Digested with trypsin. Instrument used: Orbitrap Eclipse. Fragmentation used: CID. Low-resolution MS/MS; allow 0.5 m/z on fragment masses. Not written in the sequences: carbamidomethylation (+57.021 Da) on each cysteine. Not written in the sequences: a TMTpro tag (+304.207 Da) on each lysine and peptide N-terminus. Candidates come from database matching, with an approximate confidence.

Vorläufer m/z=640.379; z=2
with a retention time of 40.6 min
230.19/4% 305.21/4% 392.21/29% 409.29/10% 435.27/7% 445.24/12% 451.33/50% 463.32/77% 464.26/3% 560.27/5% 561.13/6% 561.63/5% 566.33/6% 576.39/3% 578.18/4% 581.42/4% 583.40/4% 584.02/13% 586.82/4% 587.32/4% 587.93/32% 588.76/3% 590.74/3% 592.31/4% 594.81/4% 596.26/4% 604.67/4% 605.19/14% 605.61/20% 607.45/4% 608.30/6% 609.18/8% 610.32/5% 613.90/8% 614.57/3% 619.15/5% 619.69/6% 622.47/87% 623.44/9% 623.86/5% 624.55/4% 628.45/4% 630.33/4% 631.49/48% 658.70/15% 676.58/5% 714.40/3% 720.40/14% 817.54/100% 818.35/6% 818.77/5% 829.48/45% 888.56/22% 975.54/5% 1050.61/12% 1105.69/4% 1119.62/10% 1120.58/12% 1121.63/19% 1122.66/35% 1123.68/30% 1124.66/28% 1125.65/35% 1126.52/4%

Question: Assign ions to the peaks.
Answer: 451.33 y1 +K, 566.33 y2 +D, 623.44 y3 +G, 720.40 y4 +P, 817.54 y5 +P, 409.29 y5^2, 888.56 y6 +A, 392.21 b1 +S, 463.32 b2 +A, 560.27 b3 +P, 714.40 b5 +PG, 829.48 b6 +D, 445.24 b2-H2O, 435.27 a2, 631.49 precursor-H2O^2, 464.26 b2 iso1, 818.35 y5 iso1

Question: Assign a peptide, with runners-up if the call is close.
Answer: SAPPGDK
Conf.: 0.99

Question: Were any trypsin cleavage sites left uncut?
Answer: No, none.

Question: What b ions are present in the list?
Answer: b1, b2, b3, b5 and b6.